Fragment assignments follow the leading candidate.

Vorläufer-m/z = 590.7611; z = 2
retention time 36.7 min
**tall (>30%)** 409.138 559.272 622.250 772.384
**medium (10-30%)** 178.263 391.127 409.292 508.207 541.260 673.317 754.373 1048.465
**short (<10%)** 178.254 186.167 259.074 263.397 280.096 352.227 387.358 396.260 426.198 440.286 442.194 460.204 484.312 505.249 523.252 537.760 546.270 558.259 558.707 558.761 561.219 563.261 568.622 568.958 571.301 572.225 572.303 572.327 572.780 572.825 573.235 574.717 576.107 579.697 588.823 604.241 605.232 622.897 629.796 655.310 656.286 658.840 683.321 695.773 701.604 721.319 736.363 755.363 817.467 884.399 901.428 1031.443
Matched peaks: y2 +M[Oxidation]N (280.10), y3 +E (409.14), y4 +V (508.21), y5 +N (622.25), y6 +V (721.32), b5 (460.20), b6 +V (559.27), b7 +N (673.32), b8 +V (772.38), b9 +E (901.43), b10 +M[Oxidation] (1048.47), y3-H2O (391.13), y5-H2O (604.24), b5-H2O (442.19), b6-H2O (541.26), b7-H2O (655.31), b7-NH3 (656.29), b8-H2O (754.37), b8-NH3 (755.36), b9-NH3 (884.40), b10-NH3 (1031.44), precursor-CH4SO^2 (558.76)
ID: VSTGDVNVEM[Oxidation]N 0.99
Modified residues: oxidation on M10 | Bond coverage: 6 of 10 | Protein: Keratin, type I cytoskeletal 10 (KRT10, P13645) | Location: 297-307 | Taxon: Homo sapiens

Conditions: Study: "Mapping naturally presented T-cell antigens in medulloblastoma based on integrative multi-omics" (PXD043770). Sample: Homo sapiens. The sample: material: brain tumor tissue; clinical group: medulloblastoma; extract: HLA class I immunoprecipitation (W6/32). Keep in mind that nobody digested this sample with a protease before measuring it. For these measurements the instrument was Orbitrap Fusion Lumos and fragmentation was done by CID.